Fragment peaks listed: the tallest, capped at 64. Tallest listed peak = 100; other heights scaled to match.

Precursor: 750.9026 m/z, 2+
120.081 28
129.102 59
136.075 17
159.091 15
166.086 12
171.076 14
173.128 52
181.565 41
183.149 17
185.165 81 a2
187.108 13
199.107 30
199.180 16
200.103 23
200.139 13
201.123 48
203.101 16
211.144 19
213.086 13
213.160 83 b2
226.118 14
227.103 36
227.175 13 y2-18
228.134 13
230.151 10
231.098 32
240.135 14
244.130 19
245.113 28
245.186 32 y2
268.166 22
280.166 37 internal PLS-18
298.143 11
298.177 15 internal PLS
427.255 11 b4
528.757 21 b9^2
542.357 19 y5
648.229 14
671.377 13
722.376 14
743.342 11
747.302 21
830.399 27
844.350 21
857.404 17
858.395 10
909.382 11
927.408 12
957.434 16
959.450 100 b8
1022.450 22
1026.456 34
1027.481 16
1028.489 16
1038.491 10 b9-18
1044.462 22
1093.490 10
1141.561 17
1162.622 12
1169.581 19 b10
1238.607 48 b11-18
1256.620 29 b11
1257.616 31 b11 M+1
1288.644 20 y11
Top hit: LVVDKC[Carbamidomethyl]DEPLSIL, 0.99
Modified residues: carbamidomethylation on C6
Formula: C66H113N15O22S
Precursor mass error: +0.1 ppm
Explained intensity: 37%
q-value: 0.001
Protein: Ubiquitin-like protein ISG15 (ISG15, P05161)
Location: 73-85
Observed mass: 1499.791 Da
Residues the ladder does not order: L1-V2, V3-D4, K5-E8

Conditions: Species: Homo sapiens. For digestion, chymotrypsin was used. How were the spectra acquired? On Orbitrap Eclipse, using HCD.